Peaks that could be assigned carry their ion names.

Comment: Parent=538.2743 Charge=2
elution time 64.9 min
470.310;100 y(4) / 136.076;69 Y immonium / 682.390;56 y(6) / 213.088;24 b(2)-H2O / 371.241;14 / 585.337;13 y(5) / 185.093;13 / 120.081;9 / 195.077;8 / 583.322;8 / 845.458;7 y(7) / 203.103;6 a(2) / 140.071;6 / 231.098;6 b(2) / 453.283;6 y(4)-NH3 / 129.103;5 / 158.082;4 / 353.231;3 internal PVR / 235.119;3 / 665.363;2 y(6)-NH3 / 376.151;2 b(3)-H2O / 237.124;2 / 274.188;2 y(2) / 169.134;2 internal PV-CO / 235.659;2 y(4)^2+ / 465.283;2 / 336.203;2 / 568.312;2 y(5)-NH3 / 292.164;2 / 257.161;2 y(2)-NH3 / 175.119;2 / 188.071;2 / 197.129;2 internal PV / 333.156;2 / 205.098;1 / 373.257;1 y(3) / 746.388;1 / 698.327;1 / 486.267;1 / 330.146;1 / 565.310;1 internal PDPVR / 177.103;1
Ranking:
1. ETYPDPVRV 99%
PTMs: none | Elemental formula: C48H74N12O16 | Calculated monoisotopic mass: 1074.5346 Da | Source protein: Alanine--tRNA ligase, cytoplasmic (AARS1, P49588) | Position in protein: 688-696 | Neutral mass: 1074.534 Da

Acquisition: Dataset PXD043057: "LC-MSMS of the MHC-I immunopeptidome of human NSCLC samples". Sample origin: Homo sapiens. Sample details: material: lung tumor tissue; clinical group: non-small cell lung carcinoma; extract: MHC class I immunoprecipitation (W6/32), eluted peptides. Protease digestion: not performed. Run on orbitrap.